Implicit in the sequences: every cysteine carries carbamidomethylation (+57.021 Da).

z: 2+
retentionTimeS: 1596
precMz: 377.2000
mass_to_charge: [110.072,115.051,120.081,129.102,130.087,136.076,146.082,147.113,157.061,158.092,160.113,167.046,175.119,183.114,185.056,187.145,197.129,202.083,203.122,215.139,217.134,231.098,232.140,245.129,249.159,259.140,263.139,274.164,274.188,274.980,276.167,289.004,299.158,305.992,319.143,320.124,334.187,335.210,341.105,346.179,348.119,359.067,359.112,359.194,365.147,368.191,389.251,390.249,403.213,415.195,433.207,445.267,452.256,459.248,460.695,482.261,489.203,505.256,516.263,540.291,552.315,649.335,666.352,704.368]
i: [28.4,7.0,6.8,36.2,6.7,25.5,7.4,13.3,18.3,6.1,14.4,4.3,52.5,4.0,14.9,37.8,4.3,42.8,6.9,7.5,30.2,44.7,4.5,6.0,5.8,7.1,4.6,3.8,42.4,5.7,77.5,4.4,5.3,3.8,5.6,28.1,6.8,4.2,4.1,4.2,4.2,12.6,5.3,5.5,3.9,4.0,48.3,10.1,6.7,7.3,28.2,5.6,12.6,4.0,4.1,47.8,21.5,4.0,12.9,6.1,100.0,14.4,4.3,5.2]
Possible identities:
1. SNYITR | fairly high, 95%
Mods: none | Chemical formula: C32H52N10O11 | Calculated mass: 752.3817 Da | Explained intensity: 40% | Bonds covered: 5 of 5 | Order not fixed by the main ion series: none
Peak labels: imm. Y (136.076), y1-NH3 (158.092), y1 (175.119), b2-NH3 (185.056), b2 (202.083), y2-NH3 (259.140), y2 (276.167), b3-NH3 (348.119), b3 (365.147), prec-H2O^2 (368.191), y3 (389.251), y4 (552.315), y5-NH3 (649.335), y5 (666.352)

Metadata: The sample originates from Homo sapiens. The sample was digested using trypsin. The experiment used HCD for fragmentation.